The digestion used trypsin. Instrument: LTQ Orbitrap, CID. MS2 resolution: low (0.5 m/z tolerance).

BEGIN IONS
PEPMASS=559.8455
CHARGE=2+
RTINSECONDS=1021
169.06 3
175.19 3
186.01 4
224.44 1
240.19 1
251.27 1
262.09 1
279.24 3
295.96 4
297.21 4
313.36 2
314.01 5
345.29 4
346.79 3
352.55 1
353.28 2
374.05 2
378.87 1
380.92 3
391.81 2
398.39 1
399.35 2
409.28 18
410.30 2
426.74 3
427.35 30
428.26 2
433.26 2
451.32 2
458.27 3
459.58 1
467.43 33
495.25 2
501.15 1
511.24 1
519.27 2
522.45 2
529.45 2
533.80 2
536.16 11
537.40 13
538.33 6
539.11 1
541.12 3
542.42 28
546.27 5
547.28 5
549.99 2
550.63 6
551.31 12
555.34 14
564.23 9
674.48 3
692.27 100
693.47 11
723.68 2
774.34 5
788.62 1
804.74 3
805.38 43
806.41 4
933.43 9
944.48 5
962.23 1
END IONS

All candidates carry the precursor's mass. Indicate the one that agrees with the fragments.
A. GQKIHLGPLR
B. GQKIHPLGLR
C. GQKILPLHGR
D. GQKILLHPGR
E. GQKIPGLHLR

Answer B: GQKIHPLGLR.

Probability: 99%
Peak identities:
m/z 169.06: b2-NH3+
m/z 175.19: y1+
m/z 186.01: b2+
m/z 295.96: b3-H2O+
m/z 297.21: b3-NH3+
m/z 314.01: b3+
m/z 345.29: y3+
m/z 346.79: y6++
m/z 409.28: b4-H2O+
m/z 427.35: b4+
m/z 428.26: b4+ isotope
m/z 458.27: y4+
m/z 467.43: y8++
m/z 536.16: a5+
m/z 546.27: b5-H2O+
m/z 555.34: y5+
m/z 564.23: b5+
m/z 692.27: y6+
m/z 693.47: y6+ isotope
m/z 774.34: b7+
m/z 805.38: y7+
m/z 806.41: y7+ isotope
m/z 933.43: y8+
m/z 944.48: b9+